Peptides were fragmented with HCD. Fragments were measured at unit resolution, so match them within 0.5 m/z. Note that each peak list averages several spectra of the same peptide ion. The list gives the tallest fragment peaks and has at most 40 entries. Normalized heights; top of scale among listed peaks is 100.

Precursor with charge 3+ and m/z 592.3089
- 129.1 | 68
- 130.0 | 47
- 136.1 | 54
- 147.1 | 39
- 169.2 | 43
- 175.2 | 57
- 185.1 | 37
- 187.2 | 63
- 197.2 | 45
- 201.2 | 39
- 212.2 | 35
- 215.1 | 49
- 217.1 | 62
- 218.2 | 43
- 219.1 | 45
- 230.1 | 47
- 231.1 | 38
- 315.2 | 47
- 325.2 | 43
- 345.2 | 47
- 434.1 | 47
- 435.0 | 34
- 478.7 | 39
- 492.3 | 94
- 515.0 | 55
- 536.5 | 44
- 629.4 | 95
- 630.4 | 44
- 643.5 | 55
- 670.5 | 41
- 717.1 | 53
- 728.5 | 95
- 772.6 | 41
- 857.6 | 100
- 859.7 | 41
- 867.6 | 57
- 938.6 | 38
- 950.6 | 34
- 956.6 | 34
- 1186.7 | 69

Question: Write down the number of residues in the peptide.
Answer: 15 amino acid residues.

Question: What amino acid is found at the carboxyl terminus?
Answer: Arginine, R.

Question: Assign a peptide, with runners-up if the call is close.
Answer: LTQFVDDVEVHFAVR
Estimated confidence: confident, 99%

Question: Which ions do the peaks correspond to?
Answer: y1 at 175.2 | y3 at 345.2 | y4 at 492.3 | y5 at 629.4 | y6 at 728.5 | y7 at 857.6 | y8 at 956.6 | y9^2 at 536.5 | y10 at 1186.7 | y11^2 at 643.5 | y12^2 at 717.1 | b2 at 215.1 | b2-H2O at 197.2 | b3-H2O at 325.2 | a2 at 187.2 | a3 or y5^2 at 315.2 | y8^2 or y12^3 at 478.7 | y5 13C at 630.4